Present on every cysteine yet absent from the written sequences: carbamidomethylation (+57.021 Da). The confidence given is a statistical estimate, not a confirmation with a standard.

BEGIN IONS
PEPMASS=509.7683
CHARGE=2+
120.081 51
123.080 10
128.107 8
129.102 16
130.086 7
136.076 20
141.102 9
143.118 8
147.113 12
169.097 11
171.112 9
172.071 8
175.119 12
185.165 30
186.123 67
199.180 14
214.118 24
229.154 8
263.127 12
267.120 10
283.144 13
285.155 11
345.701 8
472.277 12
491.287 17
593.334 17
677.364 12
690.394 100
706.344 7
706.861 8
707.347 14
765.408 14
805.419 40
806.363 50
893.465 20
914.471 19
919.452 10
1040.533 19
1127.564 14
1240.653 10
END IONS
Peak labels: {"y1 +R": 175.119, "y5": 593.334, "y6 +P": 690.394, "y6²⁺": 345.701, "y7 +D": 805.419, "b2 +NV": 214.118, "a2": 186.123, "internal PA-CO": 141.102, "internal PA": 169.097, "imm. F": 120.081}
Proposed peptide: NVDPALFSR 98%
PTMs: none
Monoisotopic mass: 1017.5243 Da
Precursor error: -2.3 ppm
Matched intensity: 45%
Bond coverage: 4 of 8
Precursor neutral mass: 1017.522 Da

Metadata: The sample was sourced from Nicotiana benthamiana. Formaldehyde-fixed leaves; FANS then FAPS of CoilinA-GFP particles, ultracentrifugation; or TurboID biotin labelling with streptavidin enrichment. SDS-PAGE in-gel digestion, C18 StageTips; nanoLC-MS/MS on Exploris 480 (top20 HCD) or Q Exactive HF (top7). Sample details: material: leaf nuclear fractions and isolated Cajal bodies; extract: fluorescence-activated sorted nuclei and particles, crosslink reversed; method: label-free, Orbitrap Exploris 480, top20 HCD; pooled peak list. Proteins were digested with trypsin. Fragments with a clear isotope pattern were recalculated as singly charged ions.